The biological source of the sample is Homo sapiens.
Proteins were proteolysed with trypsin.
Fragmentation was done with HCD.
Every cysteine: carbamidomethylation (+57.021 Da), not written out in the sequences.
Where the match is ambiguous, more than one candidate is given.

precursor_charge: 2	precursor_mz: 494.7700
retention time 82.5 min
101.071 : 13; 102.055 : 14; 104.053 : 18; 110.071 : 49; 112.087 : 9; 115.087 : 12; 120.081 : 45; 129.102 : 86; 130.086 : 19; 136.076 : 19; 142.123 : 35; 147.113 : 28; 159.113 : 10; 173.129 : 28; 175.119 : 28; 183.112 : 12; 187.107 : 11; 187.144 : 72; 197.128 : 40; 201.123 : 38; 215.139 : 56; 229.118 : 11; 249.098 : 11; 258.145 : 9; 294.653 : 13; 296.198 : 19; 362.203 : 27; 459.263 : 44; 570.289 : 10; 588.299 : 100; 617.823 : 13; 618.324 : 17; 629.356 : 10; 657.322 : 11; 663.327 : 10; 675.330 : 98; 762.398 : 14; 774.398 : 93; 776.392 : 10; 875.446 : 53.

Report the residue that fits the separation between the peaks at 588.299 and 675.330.
gap=87.031; residue=serine (S); residue mass=87.032

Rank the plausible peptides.
* ITVSPEGSAK - 99%

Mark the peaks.
102.055 imm. E, 129.102 y1-H2O, 130.086 y1-NH3, 147.113 y1, 159.113 int(VS-CO), 187.107 int(VS), 187.144 a2, 197.128 b2-H2O, 201.123 y2-NH3, 215.139 b2, 294.653 y6(2+), 296.198 b3-H2O, 362.203 y4, 570.289 y6-H2O, 588.299 y6, 657.322 y7-H2O, 675.330 y7, 774.398 y8, 875.446 y9

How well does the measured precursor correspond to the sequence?
Against the calculated m/z of 494.7691, the error is +1.8 ppm.

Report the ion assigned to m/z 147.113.
Peak at m/z 147.113, assigned y1: the last residue (K), charge 1+.

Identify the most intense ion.
The ion observed at m/z 588.299 is y6. It represents the last 6 residues (PEGSAK), charge 1+.